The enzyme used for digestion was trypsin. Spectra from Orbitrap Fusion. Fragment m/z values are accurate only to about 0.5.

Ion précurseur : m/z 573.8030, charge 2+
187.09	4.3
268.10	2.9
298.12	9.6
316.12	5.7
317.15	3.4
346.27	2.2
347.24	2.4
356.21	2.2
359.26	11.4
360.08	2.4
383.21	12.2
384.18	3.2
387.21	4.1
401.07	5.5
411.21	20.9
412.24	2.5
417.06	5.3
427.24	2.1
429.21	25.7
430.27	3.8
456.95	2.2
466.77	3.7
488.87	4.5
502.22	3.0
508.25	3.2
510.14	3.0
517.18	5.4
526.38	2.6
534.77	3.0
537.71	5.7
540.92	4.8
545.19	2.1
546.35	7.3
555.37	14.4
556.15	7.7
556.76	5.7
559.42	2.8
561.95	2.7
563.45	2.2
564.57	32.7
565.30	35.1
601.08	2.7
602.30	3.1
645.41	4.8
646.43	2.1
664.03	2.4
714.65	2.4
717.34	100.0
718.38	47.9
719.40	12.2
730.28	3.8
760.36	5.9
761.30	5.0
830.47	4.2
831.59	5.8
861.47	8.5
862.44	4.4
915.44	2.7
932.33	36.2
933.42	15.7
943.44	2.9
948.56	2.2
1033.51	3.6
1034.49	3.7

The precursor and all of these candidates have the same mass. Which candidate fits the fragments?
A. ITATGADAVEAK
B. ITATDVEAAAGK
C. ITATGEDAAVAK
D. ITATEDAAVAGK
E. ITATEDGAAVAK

B - ITATDVEAAAGK. Match counts for b and y ions: 9 for A, 15 for B, 9 for C, 9 for D and 10 for E.

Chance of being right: 99%
Fragment assignments:
y10 932.33
p-18^2 564.57
y10 M+1 933.42
a4 359.26
y9 861.47
y6 546.35
y8 760.36
y7 645.41
y9 M+1 862.44
b4 387.21
b7 730.28
y11 1033.51
b5 502.22
b3-18 268.10
b10 943.44
y4 346.27
y7 M+1 646.43